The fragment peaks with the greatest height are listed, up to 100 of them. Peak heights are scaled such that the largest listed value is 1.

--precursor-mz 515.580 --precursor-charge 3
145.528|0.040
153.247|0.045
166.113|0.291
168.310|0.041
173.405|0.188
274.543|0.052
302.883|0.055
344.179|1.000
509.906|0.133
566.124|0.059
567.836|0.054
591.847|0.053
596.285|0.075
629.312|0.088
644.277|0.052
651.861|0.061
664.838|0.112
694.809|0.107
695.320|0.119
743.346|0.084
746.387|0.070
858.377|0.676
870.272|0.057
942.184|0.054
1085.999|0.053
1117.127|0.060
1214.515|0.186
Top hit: RFEYFDSGPDRR, fairly high
Modified residues: none; Monoisotopic mass: 1543.7168 Da; Explained intensity: 66%; Bond coverage: 5 of 11; Source protein: Putative aminoacrylate hydrolase RutD (rutD2, A0A0D8FU53); Residues: 13-24; Neutral mass: 1543.718 Da; Stretches of unproven order: F2-Y4, S7-D10
Ions assigned: {"y2^2": 166.11, "y6^2": 344.18, "prec-NH3^3": 509.91, "b4": 596.29, "y11^2": 694.81, "b5": 743.35, "b6": 858.38, "b10": 1214.52}

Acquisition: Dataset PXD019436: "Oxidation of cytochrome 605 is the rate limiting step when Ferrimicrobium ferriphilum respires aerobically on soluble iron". Origin (species): Ferrimicrobium acidiphilum DSM 19497. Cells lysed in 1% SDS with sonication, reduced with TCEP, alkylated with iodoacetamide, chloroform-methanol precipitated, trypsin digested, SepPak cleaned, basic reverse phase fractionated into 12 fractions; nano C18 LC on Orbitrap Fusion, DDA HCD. Sample conditions: strain: DSM 19497; material: cells. The proteins had been digested by trypsin. Instrument: Orbitrap Fusion, HCD.